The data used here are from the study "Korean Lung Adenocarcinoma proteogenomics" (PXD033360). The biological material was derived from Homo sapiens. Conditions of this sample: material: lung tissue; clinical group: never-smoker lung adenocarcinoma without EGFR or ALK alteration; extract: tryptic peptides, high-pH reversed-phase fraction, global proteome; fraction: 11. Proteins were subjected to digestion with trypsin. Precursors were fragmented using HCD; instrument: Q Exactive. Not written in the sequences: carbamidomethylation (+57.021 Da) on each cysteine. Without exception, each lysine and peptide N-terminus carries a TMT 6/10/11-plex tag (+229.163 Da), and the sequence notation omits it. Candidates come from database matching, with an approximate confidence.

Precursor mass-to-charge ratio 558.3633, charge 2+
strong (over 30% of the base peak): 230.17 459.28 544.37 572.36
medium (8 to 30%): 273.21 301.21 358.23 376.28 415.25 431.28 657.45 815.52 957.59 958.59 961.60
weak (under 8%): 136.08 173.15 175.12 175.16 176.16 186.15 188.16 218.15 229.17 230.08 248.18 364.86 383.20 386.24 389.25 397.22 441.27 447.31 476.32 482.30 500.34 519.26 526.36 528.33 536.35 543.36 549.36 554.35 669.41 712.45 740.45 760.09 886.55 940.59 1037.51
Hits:
1. AGTLPAK (99%)
Chemical formula: C45[13C]8H92N10[15N]2O13
Calculated monoisotopic mass: 1114.7116 Da
Precursor error: +0.4 ppm
Matched intensity: 72%
Bond coverage: 6 of 6
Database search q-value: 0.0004
Stretches of unproven order: none
Matched peaks:
230.17,whole tag
273.21,a1
301.21,b1
358.23,b2
376.28,y1
431.28,a3
441.27,b3-18
447.31,y2
459.28,b3
526.36,y3-18
544.37,y3
549.36,p-18^2
554.35,b4-18
572.36,b4
657.45,y4
669.41,b5
712.45,a6
740.45,b6
815.52,y6